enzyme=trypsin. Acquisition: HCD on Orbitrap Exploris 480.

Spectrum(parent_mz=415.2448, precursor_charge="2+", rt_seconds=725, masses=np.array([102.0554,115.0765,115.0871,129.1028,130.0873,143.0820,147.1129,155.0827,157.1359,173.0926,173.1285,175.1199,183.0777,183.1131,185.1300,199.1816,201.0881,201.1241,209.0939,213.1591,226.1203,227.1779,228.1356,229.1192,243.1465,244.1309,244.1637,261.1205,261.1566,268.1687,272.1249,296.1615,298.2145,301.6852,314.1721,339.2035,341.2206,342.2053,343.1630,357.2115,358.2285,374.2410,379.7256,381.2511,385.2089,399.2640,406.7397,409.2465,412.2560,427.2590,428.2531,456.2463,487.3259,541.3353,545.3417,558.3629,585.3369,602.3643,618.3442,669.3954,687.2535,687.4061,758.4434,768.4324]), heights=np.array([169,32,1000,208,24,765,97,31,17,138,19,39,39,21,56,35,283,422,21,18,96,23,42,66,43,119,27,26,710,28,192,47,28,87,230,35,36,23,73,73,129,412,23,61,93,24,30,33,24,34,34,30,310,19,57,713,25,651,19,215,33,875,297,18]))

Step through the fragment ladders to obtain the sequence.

Neutral precursor mass: 828.475 Da, from m/z 415.2448 at charge 2+.

y ladder as read from the C-terminus, with water plus a proton (19.018) as the base:
y1 147.1129: +128.0951 = K
y2 261.1566: +114.0437 = N
y3 374.2410: +113.0844 = L/I
y4 487.3259: +113.0849 = L/I
y5 558.3629: +71.0370 = A
y6 687.4061: +129.0432 = E
y7 758.4434: +71.0373 = A
Difference between MH+ and the last y ion: 71.04 = A

Beginning at a proton (1.007), read the b ions from the N-terminus:
b2 143.0820: +142.0747 = maybe A + A
b3 272.1249: +129.0429 = E
b4 343.1630: +71.0381 = A
b5 456.2463: +113.0833 = L/I
The whole peptide (MH+ - H2O) lies 355.23 above the last b ion, matching a gap, left open

Matched peptide: AAEALINK. Calculated mass: 828.471 Da. These steps cannot tell L from I.

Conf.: very high, 99%
Fragment annotation:
147.1129: y1
261.1566: y2
374.2410: y3
487.3259: y4
244.1637: y4(2+)
558.3629: y5
687.4061: y6
758.4434: y7
379.7256: y7(2+)
143.0820: b2
272.1249: b3
343.1630: b4
456.2463: b5
129.1028: y1-18
130.0873: y1-17
243.1465: y2-18
357.2115: y3-17
541.3353: y5-17
669.3954: y6-18
115.0871: a2
244.1309: a3
428.2531: a5
157.1359: int. AL-28
173.0926: int. AE-28
183.0777: int. AE-18
185.1300: int. AL
199.1816: int. LI-28
201.0881: int. AE
227.1779: int. LI
228.1356: int. IN
296.1615: int. EAL-18
298.2145: int. ALI
314.1721: int. EAL
341.2206: int. LIN
385.2089: int. AEAL
412.2560: int. ALIN
427.2590: int. EALI
102.0554: imm E